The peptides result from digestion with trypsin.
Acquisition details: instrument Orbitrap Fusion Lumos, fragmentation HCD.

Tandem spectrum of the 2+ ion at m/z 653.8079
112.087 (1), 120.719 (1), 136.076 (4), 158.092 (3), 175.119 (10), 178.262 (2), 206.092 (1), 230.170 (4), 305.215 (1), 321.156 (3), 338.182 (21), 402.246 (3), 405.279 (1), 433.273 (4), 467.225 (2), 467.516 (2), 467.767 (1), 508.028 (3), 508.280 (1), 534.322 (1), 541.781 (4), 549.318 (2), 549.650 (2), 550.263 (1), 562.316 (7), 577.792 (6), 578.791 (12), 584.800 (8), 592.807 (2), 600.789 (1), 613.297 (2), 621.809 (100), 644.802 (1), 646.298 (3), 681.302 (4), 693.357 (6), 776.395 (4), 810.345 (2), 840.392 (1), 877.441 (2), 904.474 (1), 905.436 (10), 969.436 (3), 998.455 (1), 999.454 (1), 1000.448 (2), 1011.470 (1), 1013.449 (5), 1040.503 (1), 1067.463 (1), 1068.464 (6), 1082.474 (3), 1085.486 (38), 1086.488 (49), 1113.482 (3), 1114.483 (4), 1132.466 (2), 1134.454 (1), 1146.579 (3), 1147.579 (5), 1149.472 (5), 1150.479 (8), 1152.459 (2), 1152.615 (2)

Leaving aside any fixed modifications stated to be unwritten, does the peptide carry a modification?
Yes, it is modified: a TMTpro tag on the N-terminus and oxidation on M4.

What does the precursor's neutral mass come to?
The expression (m/z − 1.00728) × 2 evaluates to 1305.601 Da.

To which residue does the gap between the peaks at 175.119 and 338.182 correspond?
A difference of 163.063 is observed; it matches tyrosine (Y), residue mass 163.063.

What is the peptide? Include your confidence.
{"[+304.2071]-QEMM[+15.9949]EYR": "95%"}

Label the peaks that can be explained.
175.12: y1
338.18: y2
467.23: y3
433.27: b1
562.32: b2
693.36: b3
840.39: b4
969.44: b5
158.09: y1-NH3
321.16: y2-NH3
550.26: y4-CH4SO
681.30: y5-CH4SO
810.35: y6-CH4SO
776.40: b4-CH4SO
905.44: b5-CH4SO
1114.48: b6-H2O
405.28: a1
534.32: a2
621.81: prec-CH4SO^2+
644.80: prec-H2O^2+
112.09: imm. R-NH3
136.08: imm. Y
305.22: tag ion

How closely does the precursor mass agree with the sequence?
The computed m/z is 653.8082; the error is therefore -0.4 ppm.

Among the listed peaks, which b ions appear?
b1, b2, b3, b4 and b5.

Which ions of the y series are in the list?
y1, y2 and y3.